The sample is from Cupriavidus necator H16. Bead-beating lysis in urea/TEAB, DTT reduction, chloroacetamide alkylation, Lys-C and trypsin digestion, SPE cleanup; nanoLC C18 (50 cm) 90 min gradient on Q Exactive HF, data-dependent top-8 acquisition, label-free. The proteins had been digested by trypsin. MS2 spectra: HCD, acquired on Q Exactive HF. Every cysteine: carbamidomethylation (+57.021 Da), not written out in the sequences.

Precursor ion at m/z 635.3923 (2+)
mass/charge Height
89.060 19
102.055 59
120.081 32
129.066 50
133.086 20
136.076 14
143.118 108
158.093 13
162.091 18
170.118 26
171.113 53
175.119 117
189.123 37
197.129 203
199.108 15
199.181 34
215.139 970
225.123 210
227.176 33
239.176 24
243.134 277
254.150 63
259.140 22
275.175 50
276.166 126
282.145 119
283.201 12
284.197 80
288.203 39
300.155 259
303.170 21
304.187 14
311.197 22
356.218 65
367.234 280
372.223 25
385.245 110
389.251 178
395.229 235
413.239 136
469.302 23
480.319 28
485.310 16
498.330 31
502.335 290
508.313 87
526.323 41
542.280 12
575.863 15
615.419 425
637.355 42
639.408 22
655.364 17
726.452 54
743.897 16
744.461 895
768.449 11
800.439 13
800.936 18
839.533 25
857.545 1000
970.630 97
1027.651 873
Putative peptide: EIGLLEILLTR - 0.99
Theoretical neutral mass: 1268.7704 Da
Precursor mass error: -0.3 ppm
Share of listed intensity explained: 87%
Bonds covered: 9 of 10
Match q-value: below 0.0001
Observed mass: 1268.770 Da
Order not shown by the fragments: E1-I2
Annotated peaks: {"102.055": "a1", "143.118": "int. IG-CO", "158.093": "y1-NH3", "171.113": "int. IG", "175.119": "y1", "199.181": "int. LL-CO", "215.139": "a2", "225.123": "b2-H2O", "227.176": "int. LL", "243.134": "b2", "259.140": "y2-NH3", "276.166": "y2", "282.145": "b3-H2O", "284.197": "int. IGL", "300.155": "b3", "356.218": "int. LLE", "372.223": "y3-NH3", "385.245": "a4", "389.251": "y3", "395.229": "b4-H2O", "413.239": "b4", "469.302": "int. LLEI", "485.310": "y4-NH3", "498.330": "a5", "502.335": "y4", "508.313": "b5-H2O", "526.323": "b5", "615.419": "y5", "637.355": "b6-H2O", "655.364": "b6", "726.452": "y6-H2O", "744.461": "y6", "768.449": "b7", "839.533": "y7-H2O", "857.545": "y7", "970.630": "y8", "1027.651": "y9"}